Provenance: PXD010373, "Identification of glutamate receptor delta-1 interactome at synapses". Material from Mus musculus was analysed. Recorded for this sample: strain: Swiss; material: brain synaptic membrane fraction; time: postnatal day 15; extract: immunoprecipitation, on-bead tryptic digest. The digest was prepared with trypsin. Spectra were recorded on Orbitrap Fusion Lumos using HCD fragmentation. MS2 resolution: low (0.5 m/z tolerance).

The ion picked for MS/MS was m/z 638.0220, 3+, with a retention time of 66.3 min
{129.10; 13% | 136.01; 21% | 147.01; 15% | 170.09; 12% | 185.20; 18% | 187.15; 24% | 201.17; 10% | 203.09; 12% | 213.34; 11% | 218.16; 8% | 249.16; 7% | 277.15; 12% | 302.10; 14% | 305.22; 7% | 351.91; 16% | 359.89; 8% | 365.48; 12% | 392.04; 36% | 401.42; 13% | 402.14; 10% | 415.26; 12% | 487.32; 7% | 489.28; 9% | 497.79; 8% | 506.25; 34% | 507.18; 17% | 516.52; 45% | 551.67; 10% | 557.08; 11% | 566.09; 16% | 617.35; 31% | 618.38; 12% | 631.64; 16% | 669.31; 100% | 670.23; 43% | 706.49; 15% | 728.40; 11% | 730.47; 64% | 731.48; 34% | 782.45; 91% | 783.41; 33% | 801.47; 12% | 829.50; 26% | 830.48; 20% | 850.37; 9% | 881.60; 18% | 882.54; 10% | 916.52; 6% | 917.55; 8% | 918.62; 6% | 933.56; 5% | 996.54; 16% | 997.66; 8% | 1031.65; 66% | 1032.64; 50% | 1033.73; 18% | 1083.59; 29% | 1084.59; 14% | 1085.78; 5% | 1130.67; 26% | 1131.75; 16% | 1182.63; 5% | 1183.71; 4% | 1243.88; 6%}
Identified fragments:
147.01,y1+
218.16,y2+
305.22,y3+
506.25,y5+
669.31,y6+
782.45,y7+
881.60,y8+
996.54,y9+
1083.59,y10+
1182.63,y11+
185.20,b2+
617.35,b5+
730.47,b6+
829.50,b7+
415.26,b7++
916.52,b8+
1031.65,b9+
516.52,b9++
1130.67,b10+
566.09,b10++
1243.88,b11+
129.10,y1-H2O+
201.17,y2-NH3+
489.28,y5-NH3+
557.08,b10-H2O++
392.04,y4+ or y7++
136.01,immonium Y
618.38,b5+ M+1
670.23,y6+ M+1
731.48,b6+ M+1
783.41,y7+ M+1
882.54,y8+ M+1
997.66,y9+ M+1
1032.64,b9+ M+1
1084.59,y10+ M+1
1131.75,b10+ M+1
1183.71,y11+ M+1
Suggested sequence: IARLYLVSDVLYNSSAK [0.99]
Modified residues: none; Elemental formula: C87H142N22O26; Precursor mass error: -1.2 ppm; Bonds covered: 12 of 16; Observed mass: 1911.044 Da; Residues the ladder does not order: I1-A2, R3-Y5, N13-S14